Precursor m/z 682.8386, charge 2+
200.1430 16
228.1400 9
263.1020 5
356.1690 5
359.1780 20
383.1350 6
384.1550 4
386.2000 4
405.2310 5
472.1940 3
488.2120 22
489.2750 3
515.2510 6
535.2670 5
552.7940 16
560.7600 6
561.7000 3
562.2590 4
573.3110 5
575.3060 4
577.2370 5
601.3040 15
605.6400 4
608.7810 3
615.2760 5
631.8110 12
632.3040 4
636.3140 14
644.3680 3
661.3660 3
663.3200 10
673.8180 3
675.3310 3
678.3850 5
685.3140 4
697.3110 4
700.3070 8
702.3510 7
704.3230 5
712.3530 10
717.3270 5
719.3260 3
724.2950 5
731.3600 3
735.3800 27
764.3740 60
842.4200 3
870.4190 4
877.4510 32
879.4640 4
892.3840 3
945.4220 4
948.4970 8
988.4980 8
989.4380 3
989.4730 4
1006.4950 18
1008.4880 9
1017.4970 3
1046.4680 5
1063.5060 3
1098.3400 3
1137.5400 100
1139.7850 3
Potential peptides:
1) NIMEITQMTGAR: 99%
Chemical formula: C55H97N17O19S2
Calculated mass: 1363.6588 Da
Explained intensity: 56%
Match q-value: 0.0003
Observed mass: 1363.663 Da
Order not fixed by the main ion series: N1-I2, M8-R12
Marked peaks:
1137.5400 y10+
764.3740 y7+
877.4510 y8+
488.2120 b4+
359.1780 b3+
1006.4950 y9+
200.1430 a2+
601.3040 b5+
663.3200 y6+
988.4980 y9-H2O+
702.3510 b6+
560.7600 y10-NH3++
535.2670 y5+
573.3110 a5+
989.4730 y9-NH3+
685.3140 b6-NH3+
673.8180 parent-H2O++

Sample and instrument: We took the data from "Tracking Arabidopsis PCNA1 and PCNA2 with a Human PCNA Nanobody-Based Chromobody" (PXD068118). Organism(s): Arabidopsis thaliana. Conditions of this sample: material: flower buds; genotype: pPCNA1-PCNA1-TagRFP expressing; treatment: pull-down with RFP-Trap; extract: formaldehyde cross-linked RFP-Trap immunoprecipitate. Cleavage enzyme: trypsin. Spectra from timsTOF Pro 2.